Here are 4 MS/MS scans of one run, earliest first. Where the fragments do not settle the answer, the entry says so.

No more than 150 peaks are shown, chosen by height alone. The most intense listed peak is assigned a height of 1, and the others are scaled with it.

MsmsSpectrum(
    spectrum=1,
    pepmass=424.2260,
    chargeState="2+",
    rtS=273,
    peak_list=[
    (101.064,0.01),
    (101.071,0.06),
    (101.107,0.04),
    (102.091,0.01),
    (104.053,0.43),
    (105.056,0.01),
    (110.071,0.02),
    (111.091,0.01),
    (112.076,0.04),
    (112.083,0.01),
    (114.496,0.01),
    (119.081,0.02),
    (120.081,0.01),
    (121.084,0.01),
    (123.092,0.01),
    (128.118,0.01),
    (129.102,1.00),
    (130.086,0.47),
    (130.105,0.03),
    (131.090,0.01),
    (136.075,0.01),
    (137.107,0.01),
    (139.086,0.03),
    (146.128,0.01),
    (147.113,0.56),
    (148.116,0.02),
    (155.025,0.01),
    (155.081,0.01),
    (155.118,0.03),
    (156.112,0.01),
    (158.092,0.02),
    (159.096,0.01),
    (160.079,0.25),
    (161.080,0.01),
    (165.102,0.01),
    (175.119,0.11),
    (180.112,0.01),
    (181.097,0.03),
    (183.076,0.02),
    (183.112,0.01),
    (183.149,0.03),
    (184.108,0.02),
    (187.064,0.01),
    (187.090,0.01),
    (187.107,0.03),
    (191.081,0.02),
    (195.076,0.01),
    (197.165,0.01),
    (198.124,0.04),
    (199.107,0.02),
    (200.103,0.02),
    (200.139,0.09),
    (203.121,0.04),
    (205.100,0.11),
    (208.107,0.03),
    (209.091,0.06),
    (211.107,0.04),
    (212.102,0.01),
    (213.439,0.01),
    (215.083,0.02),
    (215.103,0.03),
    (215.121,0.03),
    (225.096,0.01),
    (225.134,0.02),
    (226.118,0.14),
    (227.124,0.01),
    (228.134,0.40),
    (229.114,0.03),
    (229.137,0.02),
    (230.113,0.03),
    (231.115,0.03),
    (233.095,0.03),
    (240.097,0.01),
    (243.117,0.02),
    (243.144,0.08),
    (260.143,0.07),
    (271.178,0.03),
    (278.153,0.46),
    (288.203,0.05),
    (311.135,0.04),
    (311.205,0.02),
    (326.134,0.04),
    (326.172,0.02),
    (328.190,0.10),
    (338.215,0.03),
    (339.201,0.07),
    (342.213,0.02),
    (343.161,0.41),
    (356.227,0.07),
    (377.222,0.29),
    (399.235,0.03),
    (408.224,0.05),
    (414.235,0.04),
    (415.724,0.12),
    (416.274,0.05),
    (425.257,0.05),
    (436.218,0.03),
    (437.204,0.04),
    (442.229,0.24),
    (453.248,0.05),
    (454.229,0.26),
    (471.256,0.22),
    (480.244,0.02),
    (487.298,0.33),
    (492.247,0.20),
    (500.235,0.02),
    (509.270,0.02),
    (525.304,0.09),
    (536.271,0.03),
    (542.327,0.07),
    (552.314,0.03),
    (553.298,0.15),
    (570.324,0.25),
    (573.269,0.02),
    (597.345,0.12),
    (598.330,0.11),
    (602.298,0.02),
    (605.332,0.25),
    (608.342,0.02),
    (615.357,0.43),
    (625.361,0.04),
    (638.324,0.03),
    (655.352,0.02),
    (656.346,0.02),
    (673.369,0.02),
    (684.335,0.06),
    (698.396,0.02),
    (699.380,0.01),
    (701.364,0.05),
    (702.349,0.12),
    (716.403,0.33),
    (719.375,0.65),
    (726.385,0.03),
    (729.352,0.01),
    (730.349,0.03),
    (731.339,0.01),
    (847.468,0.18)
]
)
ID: MTQAQLR - 85%
Intensity explained: 18%
Peak labels: y1 at 175.119; y2 at 288.203; y4 at 487.298; y5 at 615.357; y6 at 716.403; b2 at 233.095; y1-17 at 158.092; y2-17 at 271.178; y3-17 at 399.235; y5-17 at 598.330; y6-18 at 698.396; y6-17 at 699.380; b2-18 at 215.083; a2 at 205.100; immonium Q at 101.071; immonium M at 104.053; immonium M+i at 105.056
Probable co-eluting peptide: KNLDVMK, 2+, precursor 424.24. Ions: y1 at 147.113; b2 at 243.144; y2 at 278.153; b3 at 356.227; y3 at 377.222; b4 at 471.256; y4 at 492.247; b5 at 570.324; y5 at 605.332; b6 at 701.364; y6 at 719.375

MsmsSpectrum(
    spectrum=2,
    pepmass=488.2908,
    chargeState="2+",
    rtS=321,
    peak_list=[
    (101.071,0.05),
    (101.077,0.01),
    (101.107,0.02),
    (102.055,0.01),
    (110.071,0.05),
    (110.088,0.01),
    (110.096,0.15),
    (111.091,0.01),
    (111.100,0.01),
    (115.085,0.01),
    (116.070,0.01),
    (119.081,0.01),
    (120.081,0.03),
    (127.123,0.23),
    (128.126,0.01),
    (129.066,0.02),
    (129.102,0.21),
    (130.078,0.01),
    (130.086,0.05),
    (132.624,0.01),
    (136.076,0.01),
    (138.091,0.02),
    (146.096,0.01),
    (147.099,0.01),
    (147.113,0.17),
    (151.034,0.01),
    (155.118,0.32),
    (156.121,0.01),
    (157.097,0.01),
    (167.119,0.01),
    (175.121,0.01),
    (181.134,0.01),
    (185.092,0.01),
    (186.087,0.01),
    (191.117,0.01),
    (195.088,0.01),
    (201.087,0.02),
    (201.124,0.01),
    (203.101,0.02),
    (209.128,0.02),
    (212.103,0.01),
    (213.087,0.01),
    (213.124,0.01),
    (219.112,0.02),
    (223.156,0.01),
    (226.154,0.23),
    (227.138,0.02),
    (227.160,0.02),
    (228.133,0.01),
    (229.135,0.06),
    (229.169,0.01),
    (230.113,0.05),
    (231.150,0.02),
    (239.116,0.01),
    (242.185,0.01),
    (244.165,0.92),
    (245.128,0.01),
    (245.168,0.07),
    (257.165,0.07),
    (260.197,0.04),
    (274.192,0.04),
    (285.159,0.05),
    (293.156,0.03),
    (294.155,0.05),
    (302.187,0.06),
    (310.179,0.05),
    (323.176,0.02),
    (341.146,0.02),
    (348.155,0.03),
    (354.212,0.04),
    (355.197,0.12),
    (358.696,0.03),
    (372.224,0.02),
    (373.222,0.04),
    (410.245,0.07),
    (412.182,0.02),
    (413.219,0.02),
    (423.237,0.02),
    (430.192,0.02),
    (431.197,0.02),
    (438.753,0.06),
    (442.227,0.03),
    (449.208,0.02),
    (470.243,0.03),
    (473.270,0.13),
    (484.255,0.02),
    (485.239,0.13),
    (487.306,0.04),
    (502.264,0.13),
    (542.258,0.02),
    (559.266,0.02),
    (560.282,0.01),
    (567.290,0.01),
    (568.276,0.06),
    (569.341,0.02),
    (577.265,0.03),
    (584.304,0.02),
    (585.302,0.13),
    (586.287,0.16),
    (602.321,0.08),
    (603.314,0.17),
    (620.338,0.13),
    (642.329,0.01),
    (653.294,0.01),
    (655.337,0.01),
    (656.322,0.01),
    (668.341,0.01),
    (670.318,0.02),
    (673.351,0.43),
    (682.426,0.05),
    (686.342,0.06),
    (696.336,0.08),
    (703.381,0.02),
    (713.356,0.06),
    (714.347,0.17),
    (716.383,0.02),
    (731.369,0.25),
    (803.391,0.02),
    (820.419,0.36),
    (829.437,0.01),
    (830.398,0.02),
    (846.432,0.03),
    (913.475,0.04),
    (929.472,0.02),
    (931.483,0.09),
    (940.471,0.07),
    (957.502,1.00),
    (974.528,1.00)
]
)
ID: unassigned

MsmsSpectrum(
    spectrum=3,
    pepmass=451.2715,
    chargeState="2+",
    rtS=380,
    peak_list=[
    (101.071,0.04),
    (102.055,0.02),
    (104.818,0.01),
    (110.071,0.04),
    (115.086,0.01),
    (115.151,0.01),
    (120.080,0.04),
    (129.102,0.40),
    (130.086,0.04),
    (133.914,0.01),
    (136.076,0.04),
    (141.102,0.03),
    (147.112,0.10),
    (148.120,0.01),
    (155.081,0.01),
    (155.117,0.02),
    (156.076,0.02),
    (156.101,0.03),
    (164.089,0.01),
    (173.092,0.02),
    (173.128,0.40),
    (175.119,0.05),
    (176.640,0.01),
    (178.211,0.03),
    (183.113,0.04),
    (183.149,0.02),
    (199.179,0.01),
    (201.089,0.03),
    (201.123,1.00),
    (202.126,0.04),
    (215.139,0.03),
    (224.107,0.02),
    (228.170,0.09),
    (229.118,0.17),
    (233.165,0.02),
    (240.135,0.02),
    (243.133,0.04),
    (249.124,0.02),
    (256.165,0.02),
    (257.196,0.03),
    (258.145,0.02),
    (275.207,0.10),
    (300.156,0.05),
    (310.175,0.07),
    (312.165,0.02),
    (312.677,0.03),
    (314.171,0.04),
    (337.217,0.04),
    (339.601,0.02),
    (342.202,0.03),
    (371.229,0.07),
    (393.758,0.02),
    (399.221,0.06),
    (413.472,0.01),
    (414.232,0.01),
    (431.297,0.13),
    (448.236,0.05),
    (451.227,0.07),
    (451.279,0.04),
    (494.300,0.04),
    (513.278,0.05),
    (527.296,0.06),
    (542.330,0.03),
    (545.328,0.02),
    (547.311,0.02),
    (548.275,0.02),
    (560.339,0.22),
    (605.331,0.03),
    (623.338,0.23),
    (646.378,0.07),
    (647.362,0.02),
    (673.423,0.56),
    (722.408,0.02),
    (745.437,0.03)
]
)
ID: DILEGVKK - 90%
Intensity explained: 61%
Peak labels: y1 at 147.112; y2 at 275.207; y4 at 431.297; y5 at 560.339; y6 at 673.423; y6^2 at 337.217; y7^2 at 393.758; b2 at 229.118; b3 at 342.202; y1-18 at 129.102; y1-17 at 130.086; y2-18 at 257.196; y5-18 at 542.330; a2 at 201.123; internal LE-28 at 215.139; internal VK at 228.170; internal LE at 243.133; internal LEG at 300.156; internal LEGV at 399.221; internal EGVK at 414.232; immonium E at 102.055; a2+i at 202.126

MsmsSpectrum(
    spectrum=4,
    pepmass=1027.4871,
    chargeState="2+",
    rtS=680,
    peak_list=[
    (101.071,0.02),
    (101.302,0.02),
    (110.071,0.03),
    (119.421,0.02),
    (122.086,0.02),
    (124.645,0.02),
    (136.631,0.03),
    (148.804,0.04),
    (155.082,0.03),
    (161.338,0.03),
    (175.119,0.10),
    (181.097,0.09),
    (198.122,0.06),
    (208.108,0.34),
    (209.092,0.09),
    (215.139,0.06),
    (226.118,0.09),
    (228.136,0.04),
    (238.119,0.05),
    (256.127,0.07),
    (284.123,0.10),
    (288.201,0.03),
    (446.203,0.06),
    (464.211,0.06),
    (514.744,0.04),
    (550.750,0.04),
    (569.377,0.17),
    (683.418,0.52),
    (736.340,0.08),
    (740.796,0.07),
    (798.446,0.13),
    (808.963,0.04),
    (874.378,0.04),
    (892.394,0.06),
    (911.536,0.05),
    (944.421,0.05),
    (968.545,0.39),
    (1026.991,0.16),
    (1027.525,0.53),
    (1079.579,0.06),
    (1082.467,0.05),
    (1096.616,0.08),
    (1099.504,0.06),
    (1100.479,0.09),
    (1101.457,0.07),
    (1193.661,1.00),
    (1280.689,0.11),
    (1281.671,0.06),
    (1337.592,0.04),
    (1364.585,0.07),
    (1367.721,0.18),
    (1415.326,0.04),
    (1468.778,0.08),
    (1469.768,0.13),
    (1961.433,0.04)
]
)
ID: no confident match

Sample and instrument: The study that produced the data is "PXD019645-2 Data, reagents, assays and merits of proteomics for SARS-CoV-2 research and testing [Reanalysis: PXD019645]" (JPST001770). Cell line proteomes, deep-scale with peptide fractionation; LC-MS/MS on an Orbitrap Fusion Lumos; reanalysed with MaxQuant. The proteins had been digested by trypsin. Note that the instrument was Orbitrap Fusion Lumos.